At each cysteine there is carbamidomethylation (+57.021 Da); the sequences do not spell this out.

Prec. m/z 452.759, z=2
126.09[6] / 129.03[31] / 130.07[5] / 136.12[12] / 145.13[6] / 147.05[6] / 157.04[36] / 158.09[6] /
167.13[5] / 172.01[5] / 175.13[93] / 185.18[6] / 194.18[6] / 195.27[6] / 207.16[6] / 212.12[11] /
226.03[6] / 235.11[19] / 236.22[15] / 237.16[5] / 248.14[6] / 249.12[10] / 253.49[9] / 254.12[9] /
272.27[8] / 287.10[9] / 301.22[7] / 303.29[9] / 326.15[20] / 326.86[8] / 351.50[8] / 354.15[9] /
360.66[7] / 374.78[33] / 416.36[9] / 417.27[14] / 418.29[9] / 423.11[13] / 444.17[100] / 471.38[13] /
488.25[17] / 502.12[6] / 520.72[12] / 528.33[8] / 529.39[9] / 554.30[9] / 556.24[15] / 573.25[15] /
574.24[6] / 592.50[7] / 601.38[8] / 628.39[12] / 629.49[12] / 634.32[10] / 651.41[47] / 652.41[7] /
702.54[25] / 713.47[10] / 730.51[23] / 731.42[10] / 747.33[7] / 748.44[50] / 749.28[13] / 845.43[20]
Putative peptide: RPPHLER (confidence 0.99)
Elemental formula: C39H65N15O10
Calculated mass: 903.5039 Da
Share of listed intensity explained: 54%
Bond coverage: 6 of 6
Protein match: Anti-sigma factor antagonist (MSMEG_6541, A0R6G6)
Neutral mass: 903.503 Da
Residues the ladder does not order: none
Fragment assignments:
126.09[6] unassigned / 129.03[31] a1 / 130.07[5] unassigned / 136.12[12] unassigned / 145.13[6] unassigned / 147.05[6] unassigned / 157.04[36] y1-H2O / 158.09[6] unassigned /
167.13[5] unassigned / 172.01[5] unassigned / 175.13[93] y1 / 185.18[6] unassigned / 194.18[6] unassigned / 195.27[6] unassigned / 207.16[6] unassigned / 212.12[11] unassigned /
226.03[6] unassigned / 235.11[19] unassigned / 236.22[15] unassigned / 237.16[5] unassigned / 248.14[6] unassigned / 249.12[10] unassigned / 253.49[9] unassigned / 254.12[9] b2 /
272.27[8] unassigned / 287.10[9] unassigned / 301.22[7] b5++ / 303.29[9] unassigned / 326.15[20] unassigned / 326.86[8] unassigned / 351.50[8] unassigned / 354.15[9] unassigned /
360.66[7] unassigned / 374.78[33] y6++ / 416.36[9] unassigned / 417.27[14] y3 / 418.29[9] unassigned / 423.11[13] unassigned / 444.17[100] precursor-H2O++ / 471.38[13] unassigned /
488.25[17] b4 / 502.12[6] unassigned / 520.72[12] unassigned / 528.33[8] unassigned / 529.39[9] unassigned / 554.30[9] y4 / 556.24[15] unassigned / 573.25[15] unassigned /
574.24[6] unassigned / 592.50[7] unassigned / 601.38[8] b5 / 628.39[12] unassigned / 629.49[12] unassigned / 634.32[10] y5-NH3 / 651.41[47] y5 / 652.41[7] y5 isotope /
702.54[25] unassigned / 713.47[10] b6-NH3 / 730.51[23] b6 / 731.42[10] unassigned / 747.33[7] unassigned / 748.44[50] y6 / 749.28[13] y6 isotope / 845.43[20] unassigned

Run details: Taxonomy: Mycolicibacterium smegmatis. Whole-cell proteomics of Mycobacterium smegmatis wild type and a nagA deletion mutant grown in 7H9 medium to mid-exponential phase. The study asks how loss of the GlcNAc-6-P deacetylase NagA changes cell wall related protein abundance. The proteins underwent trypsin digestion. The mass spectrometer was Orbitrap Fusion. Expect fragment mass errors of up to 0.5 m/z.